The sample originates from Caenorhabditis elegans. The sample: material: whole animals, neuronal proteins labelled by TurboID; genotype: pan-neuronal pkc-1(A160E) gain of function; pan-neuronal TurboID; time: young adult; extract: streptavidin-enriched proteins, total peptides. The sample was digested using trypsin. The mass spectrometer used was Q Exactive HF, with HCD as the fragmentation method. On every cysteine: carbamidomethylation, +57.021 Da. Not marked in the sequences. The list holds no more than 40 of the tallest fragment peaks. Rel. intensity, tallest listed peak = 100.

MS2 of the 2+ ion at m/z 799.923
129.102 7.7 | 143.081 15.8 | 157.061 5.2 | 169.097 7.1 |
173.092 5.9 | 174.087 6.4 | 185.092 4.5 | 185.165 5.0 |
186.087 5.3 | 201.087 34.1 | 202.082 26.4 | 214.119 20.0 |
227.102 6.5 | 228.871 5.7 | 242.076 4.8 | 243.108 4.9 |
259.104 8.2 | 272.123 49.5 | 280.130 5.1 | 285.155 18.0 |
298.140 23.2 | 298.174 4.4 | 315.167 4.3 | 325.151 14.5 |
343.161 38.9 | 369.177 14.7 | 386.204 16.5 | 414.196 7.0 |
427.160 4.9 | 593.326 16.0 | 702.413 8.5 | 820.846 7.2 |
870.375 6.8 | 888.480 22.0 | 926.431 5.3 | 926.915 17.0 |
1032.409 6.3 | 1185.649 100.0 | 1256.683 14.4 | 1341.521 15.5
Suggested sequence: AEAAAPSIADSLNQLK
Confidence: highly likely, 90%
Mods: none
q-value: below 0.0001
From protein: Carbonic anhydrase (cah-6, O02637)
Protein positions: 18-33
Organism: Caenorhabditis elegans
Observed mass: 1597.831 Da
Order not fixed by the main ion series: A1-E2, P6-I8, A9-D10, S11-K16
What each peak is: 129.102 [y1-H2O+], 143.081 [int AA], 169.097 [int AP], 173.092 [a2+], 185.092 [int PS], 201.087 [b2+], 214.119 [int AAA], 243.108 [int NQ], 272.123 [b3+], 298.174 [int PSI], 315.167 [a4+], 325.151 [b4-H2O+], 343.161 [b4+], 386.204 [a5+], 414.196 [b5+], 593.326 [y11++], 702.413 [y6+], 888.480 [y8+], 1185.649 [y11+], 1256.683 [y12+]